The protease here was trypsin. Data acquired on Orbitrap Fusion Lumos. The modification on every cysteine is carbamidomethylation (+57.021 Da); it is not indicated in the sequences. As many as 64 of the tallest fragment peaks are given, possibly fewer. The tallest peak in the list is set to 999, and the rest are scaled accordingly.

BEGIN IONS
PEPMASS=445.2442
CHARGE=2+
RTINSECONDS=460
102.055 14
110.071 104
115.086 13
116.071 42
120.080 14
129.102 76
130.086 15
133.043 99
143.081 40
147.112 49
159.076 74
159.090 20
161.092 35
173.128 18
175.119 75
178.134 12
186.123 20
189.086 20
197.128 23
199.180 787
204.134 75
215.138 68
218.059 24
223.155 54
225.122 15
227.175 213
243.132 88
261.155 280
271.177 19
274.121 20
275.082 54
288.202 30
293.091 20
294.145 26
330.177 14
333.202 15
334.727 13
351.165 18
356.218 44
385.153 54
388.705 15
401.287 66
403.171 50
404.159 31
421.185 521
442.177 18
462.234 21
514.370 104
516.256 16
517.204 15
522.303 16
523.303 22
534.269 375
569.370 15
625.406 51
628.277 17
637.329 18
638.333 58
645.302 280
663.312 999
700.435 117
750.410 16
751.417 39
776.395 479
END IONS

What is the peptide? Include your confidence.
LLELCNK - 99%

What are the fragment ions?
102.055: immonium E, 129.102: y1-H2O, 130.086: y1-NH3, 133.043: immonium C(cam), 147.112: y1, 199.180: a2, 215.138: internal-LE-CO, 225.122: internal-LE-H2O, 227.175: b2, 243.132: internal-LE, 261.155: y2, 274.121: internal-LC, 275.082: internal-CN, 356.218: b3, 388.705: y6++, 404.159: y3-NH3, 421.185: y3, 516.256: y4-H2O, 517.204: internal-ELCN, 534.269: y4, 645.302: y5-H2O, 663.312: y5, 776.395: y6

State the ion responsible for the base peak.
m/z 663.312 corresponds to y5, i.e. the last 5 residues (ELCNK), charge 1+.

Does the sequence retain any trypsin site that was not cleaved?
Missed cleavages: none.

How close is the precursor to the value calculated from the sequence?
The error is 0.0 ppm, given a calculated m/z of 445.2442.